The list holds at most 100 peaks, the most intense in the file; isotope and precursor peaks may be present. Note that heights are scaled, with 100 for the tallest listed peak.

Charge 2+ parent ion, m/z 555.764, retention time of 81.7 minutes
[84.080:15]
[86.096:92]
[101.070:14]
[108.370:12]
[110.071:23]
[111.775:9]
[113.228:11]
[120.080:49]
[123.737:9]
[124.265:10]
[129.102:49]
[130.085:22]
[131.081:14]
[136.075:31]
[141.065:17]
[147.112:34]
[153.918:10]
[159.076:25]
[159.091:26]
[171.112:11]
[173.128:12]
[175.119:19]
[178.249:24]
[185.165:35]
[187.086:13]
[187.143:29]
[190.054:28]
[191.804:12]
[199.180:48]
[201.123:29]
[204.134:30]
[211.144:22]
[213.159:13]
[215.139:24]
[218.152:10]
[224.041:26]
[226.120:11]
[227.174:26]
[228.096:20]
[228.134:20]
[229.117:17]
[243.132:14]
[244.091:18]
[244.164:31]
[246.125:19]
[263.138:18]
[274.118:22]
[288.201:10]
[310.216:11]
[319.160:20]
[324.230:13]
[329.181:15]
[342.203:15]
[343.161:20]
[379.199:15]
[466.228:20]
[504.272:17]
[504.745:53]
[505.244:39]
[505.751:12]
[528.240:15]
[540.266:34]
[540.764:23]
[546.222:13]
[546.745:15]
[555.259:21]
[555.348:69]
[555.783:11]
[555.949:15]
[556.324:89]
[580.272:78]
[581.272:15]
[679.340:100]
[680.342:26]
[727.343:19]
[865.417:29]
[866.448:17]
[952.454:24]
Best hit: GTSWVNFDGK
Estimated confidence: 0.99
PTMs: none
Explained intensity: 31%
Cleavages seen: 8 of 9
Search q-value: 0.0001
Stretches of unproven order: G1-T2
Assignments: 679.340 (y6), 580.272 (y5), 120.080 (F immonium), 129.102 (y1-18), 147.112 (y1), 204.134 (y2), 865.417 (y7), 680.342 (y6 iso1), 159.091 (W immonium), 159.076 (b2), 952.454 (y8), 130.085 (y1-17), 319.160 (y3), 228.096 (b3-18), 466.228 (y4), 141.065 (b2-18), 581.272 (y5 iso1), 84.080 (K-17 immonium), 131.081 (a2)

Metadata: Yeast (Saccharomyces cerevisiae) strains expressing HA-tagged Tom40 or a Tom40-18 variant were compared with a pdr5-deletion strain carrying the empty p426-ADH vector, four replicates each. The design likely probes proteins associated with the mitochondrial outer membrane translocase Tom40. Sample conditions: organism: Saccharomyces cerevisiae. Proteins were cut into peptides with trypsin. Fragmentation method: HCD.